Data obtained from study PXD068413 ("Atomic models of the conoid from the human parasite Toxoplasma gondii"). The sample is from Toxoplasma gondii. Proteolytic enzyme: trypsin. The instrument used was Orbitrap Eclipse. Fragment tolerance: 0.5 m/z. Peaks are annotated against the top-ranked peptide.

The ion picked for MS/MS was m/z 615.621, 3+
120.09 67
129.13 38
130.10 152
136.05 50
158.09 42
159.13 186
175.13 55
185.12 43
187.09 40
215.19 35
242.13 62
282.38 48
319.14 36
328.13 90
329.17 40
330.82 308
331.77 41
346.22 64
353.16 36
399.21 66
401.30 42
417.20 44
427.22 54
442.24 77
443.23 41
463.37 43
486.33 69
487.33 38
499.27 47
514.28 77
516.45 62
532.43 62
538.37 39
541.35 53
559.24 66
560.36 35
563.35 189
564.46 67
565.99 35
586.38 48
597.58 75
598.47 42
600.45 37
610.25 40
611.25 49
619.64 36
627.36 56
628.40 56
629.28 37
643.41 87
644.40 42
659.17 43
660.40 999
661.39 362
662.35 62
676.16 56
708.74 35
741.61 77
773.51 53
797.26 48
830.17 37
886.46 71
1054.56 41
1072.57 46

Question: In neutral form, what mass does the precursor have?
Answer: 1843.841 Da [(m/z − 1.00728) × 3].

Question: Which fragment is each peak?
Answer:
175.13  y1
563.35  y4
660.40  y5
330.82  y5 2+
773.51  y6
346.22  b3
559.24  b5
886.46  b8
1072.57  b9
643.41  y5-NH3
328.13  b3-H2O
427.22  b4-H2O
136.05  imm(Y)
159.13  imm(W)
564.46  y4 M+1
644.40  y5-NH3 M+1
661.39  y5 M+1

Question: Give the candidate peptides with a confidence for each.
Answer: ETDVNPDDWIPPQYR 99%

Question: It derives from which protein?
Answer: Transmembrane protein (TGME49_286530, S8GGP9), residues 201 to 215.

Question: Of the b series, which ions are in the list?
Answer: b3, b5, b8 and b9.